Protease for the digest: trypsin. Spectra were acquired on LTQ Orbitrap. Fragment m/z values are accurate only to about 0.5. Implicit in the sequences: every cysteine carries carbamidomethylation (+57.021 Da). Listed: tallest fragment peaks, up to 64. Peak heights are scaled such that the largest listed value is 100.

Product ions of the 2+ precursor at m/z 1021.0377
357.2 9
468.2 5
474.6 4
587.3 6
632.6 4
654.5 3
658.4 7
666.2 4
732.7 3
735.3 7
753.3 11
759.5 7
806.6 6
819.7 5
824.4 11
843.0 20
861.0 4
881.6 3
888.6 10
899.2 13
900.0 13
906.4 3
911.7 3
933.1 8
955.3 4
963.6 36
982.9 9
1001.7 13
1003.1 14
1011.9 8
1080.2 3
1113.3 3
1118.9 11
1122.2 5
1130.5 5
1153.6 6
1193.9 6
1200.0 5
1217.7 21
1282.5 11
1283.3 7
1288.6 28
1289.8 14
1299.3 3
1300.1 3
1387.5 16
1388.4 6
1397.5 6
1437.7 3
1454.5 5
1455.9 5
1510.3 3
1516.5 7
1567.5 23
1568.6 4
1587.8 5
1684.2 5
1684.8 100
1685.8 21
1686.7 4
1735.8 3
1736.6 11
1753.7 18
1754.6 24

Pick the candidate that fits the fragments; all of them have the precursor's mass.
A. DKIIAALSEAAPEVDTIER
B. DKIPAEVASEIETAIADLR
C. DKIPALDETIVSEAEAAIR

B, i.e. DKIPAEVASEIETAIADLR.

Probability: 0.99
Fragment assignments: 357.2 [b3] | 587.3 [y5] | 654.5 [b6] | 658.4 [y6] | 735.3 [b7-H2O] | 753.3 [b7] | 759.5 [y7] | 824.4 [b8] | 843.0 [y16(2+)] | 888.6 [y8] | 899.2 [y17(2+)] | 963.6 [y18(2+)] | 1001.7 [y9] | 1011.9 [precursor-H2O(2+)] | 1130.5 [y10] | 1153.6 [b11] | 1217.7 [y11] | 1282.5 [b12] | 1283.3 [b12 isotope] | 1288.6 [y12] | 1387.5 [y13] | 1388.4 [y13 isotope] | 1437.7 [b14-NH3] | 1454.5 [b14] | 1567.5 [b15] | 1568.6 [b15 isotope] | 1587.8 [y15] | 1684.8 [y16] | 1685.8 [y16 isotope] | 1735.8 [b17-H2O] | 1736.6 [b17-NH3] | 1753.7 [b17] | 1754.6 [b17 isotope]